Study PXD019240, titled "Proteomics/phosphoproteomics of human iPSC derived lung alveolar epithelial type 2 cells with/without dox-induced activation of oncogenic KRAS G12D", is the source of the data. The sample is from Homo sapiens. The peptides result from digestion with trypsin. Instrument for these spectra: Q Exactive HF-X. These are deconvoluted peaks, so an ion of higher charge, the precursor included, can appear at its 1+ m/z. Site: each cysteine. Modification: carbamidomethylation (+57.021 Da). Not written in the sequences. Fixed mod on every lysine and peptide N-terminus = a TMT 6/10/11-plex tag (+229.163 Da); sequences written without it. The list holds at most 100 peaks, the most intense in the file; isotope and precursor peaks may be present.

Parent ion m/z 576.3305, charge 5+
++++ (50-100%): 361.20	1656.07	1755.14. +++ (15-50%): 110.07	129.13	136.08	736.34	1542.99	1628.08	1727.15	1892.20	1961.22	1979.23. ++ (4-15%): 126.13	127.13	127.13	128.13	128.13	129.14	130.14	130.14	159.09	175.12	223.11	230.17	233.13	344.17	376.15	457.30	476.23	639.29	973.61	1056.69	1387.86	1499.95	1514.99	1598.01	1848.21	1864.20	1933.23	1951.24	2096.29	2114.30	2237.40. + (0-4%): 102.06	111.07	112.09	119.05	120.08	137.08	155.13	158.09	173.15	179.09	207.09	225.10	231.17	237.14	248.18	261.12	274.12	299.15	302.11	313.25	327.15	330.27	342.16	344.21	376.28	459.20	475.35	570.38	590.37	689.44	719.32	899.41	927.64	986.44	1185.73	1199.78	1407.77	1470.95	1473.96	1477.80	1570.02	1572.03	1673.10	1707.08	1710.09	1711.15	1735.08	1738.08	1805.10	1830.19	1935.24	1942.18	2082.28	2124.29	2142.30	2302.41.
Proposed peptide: NLLKEEKLVHSYPYDWR
Match confidence: almost certain
Calculated mass: 2876.6157 Da | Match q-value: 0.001 | From protein: Isoleucine--tRNA ligase, mitochondrial (IARS2, Q9NSE4) | Position in protein: 452-468 | Protein's organism: Homo sapiens | Neutral mass: 2876.616 Da | Residues whose order the peaks leave open: none
Assignments:
y1+ +R: 175.12
y2+ +W: 361.20
y3+ +D: 476.23
y4+ +Y: 639.29
y5+ +P: 736.34
y6+ +Y: 899.41
y7+ +S: 986.44
b1+ +N: 344.21
b2+ +L: 457.30
b3+ +L: 570.38
b4+ +K: 927.64
b5+ +E: 1056.69
b6+ +E: 1185.73
b7+ +K: 1542.99
b8+ +L: 1656.07
b9+ +V: 1755.14
b10+ +H: 1892.20
b11+ +S: 1979.23
b12+ +Y: 2142.30
y1-NH3+: 158.09
y2-NH3+: 344.17
y3-NH3+: 459.20
y5-NH3+: 719.32
b11-H2O+: 1961.22
b12-H2O+: 2124.29
a7+: 1514.99
a8+: 1628.08
a9+: 1727.15
a10+: 1864.20
a11+: 1951.24
a12+: 2114.30
int HS-H2O: 207.09
int HS: 225.10
int YP-CO: 233.13
int VH: 237.14
int YP: 261.12
int DW-CO: 274.12
int DW: 302.11
int PYD: 376.15
int KEEK: 973.61
Imm-E: 102.06
Imm-H: 110.07
Imm-R-NH3: 112.09
Imm-Y: 136.08
Imm-W: 159.09
intact tag: 230.17
tag reporter: 126.13
tag reporter: 127.13
tag reporter: 127.13
tag reporter: 128.13
tag reporter: 128.13
tag reporter: 129.13
tag reporter: 129.14
tag reporter: 130.14
tag reporter: 130.14
Imm-H M+1: 111.07
Imm-Y M+1: 137.08
intact tag M+1: 231.17